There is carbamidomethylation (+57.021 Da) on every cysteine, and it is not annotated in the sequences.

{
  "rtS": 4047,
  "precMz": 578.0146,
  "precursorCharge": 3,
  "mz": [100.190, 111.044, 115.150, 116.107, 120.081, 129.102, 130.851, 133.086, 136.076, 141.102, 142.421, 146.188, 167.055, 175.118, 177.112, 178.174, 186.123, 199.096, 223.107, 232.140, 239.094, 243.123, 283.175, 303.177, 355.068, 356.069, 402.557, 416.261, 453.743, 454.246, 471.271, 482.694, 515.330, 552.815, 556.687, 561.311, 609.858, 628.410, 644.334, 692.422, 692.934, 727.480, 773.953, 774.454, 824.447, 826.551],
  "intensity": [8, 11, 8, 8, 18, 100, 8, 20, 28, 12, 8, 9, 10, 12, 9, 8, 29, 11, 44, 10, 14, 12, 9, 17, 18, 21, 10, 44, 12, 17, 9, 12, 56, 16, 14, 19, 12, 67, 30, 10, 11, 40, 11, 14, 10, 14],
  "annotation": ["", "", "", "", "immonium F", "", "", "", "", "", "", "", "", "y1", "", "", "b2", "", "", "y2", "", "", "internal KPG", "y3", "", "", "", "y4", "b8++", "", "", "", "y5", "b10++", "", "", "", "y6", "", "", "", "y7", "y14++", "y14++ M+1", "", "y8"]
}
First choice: GKFM(+31.99)KPGKVVLVLAGR [80%]

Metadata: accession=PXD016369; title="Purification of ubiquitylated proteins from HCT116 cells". This one is from Homo sapiens. Recorded for this sample: strain: HCT116; material: cells; health: colon carcinoma; treatment: untreated; dose: 0 M; time: 0 min; extract: di-Gly peptide enrichment of TUBE-captured ubiquitylated proteins. Digested with trypsin. Recorded on Q Exactive.